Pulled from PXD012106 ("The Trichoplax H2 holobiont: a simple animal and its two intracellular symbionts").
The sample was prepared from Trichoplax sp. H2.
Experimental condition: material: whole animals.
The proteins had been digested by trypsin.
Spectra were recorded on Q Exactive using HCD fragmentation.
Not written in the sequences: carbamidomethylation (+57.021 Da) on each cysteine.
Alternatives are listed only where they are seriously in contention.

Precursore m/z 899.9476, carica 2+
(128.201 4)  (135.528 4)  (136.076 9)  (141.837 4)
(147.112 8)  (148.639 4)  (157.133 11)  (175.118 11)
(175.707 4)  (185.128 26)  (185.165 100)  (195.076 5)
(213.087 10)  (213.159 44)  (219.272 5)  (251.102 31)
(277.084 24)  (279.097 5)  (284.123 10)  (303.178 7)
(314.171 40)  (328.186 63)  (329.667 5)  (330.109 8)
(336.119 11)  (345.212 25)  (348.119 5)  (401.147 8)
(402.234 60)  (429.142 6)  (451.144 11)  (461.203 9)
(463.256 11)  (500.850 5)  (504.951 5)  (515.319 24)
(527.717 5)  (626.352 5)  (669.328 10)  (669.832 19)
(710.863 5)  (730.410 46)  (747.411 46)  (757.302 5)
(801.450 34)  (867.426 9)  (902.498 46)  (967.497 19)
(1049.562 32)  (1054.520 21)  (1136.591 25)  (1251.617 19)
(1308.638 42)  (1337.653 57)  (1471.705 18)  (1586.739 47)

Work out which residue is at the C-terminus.
Lysine, i.e. K.

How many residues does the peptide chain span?
17 residues in total.

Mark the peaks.
147.112 -> y1, 345.212 -> y3, 402.234 -> y4, 515.319 -> y5, 730.410 -> y7, 801.450 -> y8, 902.498 -> y9, 1049.562 -> y10, 1136.591 -> y11, 1251.617 -> y12, 1308.638 -> y13, 1471.705 -> y14, 1586.739 -> y15, 213.159 -> b2, 328.186 -> b3, 626.352 -> y6-NH3, 185.165 -> a2, 251.102 -> int DY-CO, 279.097 -> int DY, 336.119 -> int DYG, 451.144 -> int DYGD, 136.076 -> Y immonium

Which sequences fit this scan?
IVDYGDSFTASQLGPTK (99%)

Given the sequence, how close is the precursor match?
The error is +1.2 ppm relative to the theoretical m/z of 899.9465.

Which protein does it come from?
DM10 domain-containing protein (TRIADDRAFT_51403, B3RIX3, Trichoplax adhaerens), residues 77 to 93.

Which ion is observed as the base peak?
Identity of m/z 185.165: a2 - the first 2 residues (IV), charge 1+, minus CO.

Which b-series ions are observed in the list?
b2 and b3.